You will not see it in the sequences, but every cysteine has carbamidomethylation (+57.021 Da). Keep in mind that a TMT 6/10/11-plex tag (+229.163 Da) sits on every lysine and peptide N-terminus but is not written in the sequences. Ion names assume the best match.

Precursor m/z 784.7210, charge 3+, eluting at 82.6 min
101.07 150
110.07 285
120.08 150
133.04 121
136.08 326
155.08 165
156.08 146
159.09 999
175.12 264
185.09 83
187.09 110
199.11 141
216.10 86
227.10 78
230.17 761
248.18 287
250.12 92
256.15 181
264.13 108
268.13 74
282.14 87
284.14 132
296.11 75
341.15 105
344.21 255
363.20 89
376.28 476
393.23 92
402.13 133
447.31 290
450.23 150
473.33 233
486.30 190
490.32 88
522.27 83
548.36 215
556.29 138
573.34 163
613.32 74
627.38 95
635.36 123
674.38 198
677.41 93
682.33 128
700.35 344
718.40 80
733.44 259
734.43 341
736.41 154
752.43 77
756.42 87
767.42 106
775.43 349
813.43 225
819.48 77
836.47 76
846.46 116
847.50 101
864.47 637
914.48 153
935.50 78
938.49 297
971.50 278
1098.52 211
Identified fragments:
133.04	C(cam) immonium
136.08	Y immonium
159.09	W immonium
175.12	y1+
230.17	whole tag
344.21	b1+
486.30	y4+
556.29	b3+
573.34	y5+
613.32	b4+
674.38	y6+
682.33	b5-H2O+
700.35	b5+
775.43	y7+
813.43	b6+
914.48	b7+
938.49	y8+
971.50	b8+
1098.52	y9+
Peptide matches:
  NPDGSITGPWCYTTSPTLR: 99%
Modifications: only the fixed ones; Formula: C100[13C]4H159N26[15N]O33S; Bonds covered: 14 of 18; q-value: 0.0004; Source protein: Prothrombin (F2, P00735); Measured neutral mass: 2351.141 Da; Order not fixed by the main ion series: P2-D3, P9-W10, P16-L18

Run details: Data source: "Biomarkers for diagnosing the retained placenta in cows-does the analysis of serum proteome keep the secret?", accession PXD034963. The analysed material came from Bos taurus. Sample details: material: serum; time: 12-24 h after calving; mixed groups: retained placenta and physiologic puerperium samples plus pooled internal standard. Protease: trypsin. Source instrument: Q Exactive.